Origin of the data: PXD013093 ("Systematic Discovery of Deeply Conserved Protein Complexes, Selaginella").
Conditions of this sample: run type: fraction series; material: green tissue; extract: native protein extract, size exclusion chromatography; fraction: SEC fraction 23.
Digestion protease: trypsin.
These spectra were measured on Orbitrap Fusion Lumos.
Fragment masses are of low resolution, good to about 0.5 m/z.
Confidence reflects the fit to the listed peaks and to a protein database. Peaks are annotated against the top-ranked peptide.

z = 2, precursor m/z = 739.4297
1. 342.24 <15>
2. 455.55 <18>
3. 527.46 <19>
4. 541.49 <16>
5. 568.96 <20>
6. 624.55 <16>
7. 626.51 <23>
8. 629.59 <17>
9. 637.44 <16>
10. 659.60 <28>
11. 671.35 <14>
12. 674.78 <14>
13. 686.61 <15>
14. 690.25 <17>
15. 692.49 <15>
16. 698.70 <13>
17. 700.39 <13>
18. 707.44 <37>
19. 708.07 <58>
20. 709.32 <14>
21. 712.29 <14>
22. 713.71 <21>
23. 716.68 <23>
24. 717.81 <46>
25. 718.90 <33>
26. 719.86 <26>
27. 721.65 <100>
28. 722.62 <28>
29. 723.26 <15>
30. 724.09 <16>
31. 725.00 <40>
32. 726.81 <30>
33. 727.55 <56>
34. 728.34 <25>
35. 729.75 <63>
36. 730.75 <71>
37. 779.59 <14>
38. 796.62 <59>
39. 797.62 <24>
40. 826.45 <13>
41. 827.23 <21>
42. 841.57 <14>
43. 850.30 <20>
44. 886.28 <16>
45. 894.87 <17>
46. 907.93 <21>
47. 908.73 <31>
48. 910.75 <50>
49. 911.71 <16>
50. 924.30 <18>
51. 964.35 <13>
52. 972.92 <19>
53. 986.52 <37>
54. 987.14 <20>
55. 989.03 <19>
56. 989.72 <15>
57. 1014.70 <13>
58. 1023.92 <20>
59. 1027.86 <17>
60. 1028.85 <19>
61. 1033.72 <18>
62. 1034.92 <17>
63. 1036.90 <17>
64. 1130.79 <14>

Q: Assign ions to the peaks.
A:
  796.62 y(7)
  910.75 y(8)
  1023.92 y(9)
  626.51 y(11)++
  342.24 b(3)
  455.55 b(4)
  779.59 b(7)
  730.75 parent-H2O++
  797.62 y(7) isotope
  911.71 y(8) isotope

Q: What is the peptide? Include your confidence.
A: LIDILNPQNKPGR
Assignment confidence: fairly confident
Alternative assignments: none

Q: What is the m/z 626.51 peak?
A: m/z 626.51 represents y(11)++, namely the last 11 residues (DILNPQNKPGR), charge 2+.

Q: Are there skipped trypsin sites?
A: Missed cleavages: none.

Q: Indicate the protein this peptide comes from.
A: Phospho-2-dehydro-3-deoxyheptonate aldolase (SELMODRAFT_185647, D8T5J5), residues 366 to 378 (not unique: other genes encoding it, 1).

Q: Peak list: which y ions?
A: y7, y8, y9 and y11.